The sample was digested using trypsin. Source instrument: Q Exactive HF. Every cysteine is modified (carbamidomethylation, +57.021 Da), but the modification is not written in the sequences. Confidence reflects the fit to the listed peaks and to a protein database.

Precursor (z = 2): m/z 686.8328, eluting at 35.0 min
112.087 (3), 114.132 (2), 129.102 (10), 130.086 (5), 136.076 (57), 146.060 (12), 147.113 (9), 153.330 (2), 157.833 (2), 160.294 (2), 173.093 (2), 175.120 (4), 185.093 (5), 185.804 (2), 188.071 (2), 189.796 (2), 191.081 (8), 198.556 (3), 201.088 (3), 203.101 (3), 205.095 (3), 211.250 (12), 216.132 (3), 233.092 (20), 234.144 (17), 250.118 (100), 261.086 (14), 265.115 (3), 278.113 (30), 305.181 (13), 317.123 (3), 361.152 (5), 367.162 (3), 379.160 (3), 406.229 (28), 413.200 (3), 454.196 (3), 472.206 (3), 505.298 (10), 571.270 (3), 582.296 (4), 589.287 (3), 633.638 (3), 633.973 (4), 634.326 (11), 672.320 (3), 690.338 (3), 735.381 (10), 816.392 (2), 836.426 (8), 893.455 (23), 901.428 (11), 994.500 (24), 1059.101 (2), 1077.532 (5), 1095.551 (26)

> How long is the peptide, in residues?
13 residues.

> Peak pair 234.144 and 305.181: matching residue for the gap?
The gap comes to 71.037. The residue that fits is alanine (A), residue mass 71.037.

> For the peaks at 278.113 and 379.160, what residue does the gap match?
Observed difference: 101.047. Matching residue: threonine (T). Residue mass: 101.048.

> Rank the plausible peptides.
1. NYTTGTTEVTASK (99%)

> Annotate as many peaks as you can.
250.118 is a2, 136.076 is Imm-Y, 278.113 is b2, 406.229 is y4, 1095.551 is y11, 994.500 is y10, 893.455 is y9, 234.144 is y2, 261.086 is b2-17, 305.181 is y3, 735.381 is y7, 505.298 is y5, 129.102 is y1-18, 147.113 is y1, 836.426 is y8, 361.152 is b3-18, 1077.532 is y11-18, 130.086 is y1-17, 185.093 is int TT-18, 216.132 is y2-18, 379.160 is b3, 203.101 is int TT, 265.115 is int YT, 173.093 is int TA